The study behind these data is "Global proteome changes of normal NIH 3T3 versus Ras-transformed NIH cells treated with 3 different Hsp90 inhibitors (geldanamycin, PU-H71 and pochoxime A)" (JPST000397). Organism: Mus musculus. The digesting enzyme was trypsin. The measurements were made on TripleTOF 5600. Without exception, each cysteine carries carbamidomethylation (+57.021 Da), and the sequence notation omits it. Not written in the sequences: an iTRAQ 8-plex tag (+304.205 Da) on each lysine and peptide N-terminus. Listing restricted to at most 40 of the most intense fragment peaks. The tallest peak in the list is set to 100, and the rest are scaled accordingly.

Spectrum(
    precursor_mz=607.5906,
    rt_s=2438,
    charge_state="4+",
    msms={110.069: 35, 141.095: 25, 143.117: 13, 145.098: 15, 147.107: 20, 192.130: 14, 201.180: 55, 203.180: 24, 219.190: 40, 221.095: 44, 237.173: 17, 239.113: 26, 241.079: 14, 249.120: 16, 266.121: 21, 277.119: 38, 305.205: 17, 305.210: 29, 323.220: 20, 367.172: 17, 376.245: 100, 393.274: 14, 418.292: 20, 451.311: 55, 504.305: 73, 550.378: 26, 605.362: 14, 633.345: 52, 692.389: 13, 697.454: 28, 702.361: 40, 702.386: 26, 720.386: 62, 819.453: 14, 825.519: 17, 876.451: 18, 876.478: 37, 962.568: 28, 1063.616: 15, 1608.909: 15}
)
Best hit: AQESVGIFEVTHQFVK
Conf.: 0.99
Elemental formula: C97[13C]14H175N27[15N]2O31
Calculated monoisotopic mass: 2426.3419 Da
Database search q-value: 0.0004
From protein: CXXC motif containing zinc binding protein (Czib, Q8BHG2)
Position in protein: 144-159
Species: Mus musculus
Observed mass: 2426.333 Da
Stretches of unproven order: I7-V10
Peak labels: 110.069 = imm(H), 239.113 = internal-TH, 249.120 = internal-FE-CO, 266.121 = internal-HQ, 277.119 = internal-FE, 305.210 = whole tag, 367.172 = internal-THQ, 376.245 = b1, 451.311 = y1, 504.305 = b2, 550.378 = y2, 605.362 = a3, 633.345 = b3, 692.389 = a4, 697.454 = y3, 702.361 = b4-H2O, 720.386 = b4, 819.453 = b5, 825.519 = y4, 876.478 = b6, 962.568 = y5, 1063.616 = y6, 1608.909 = y11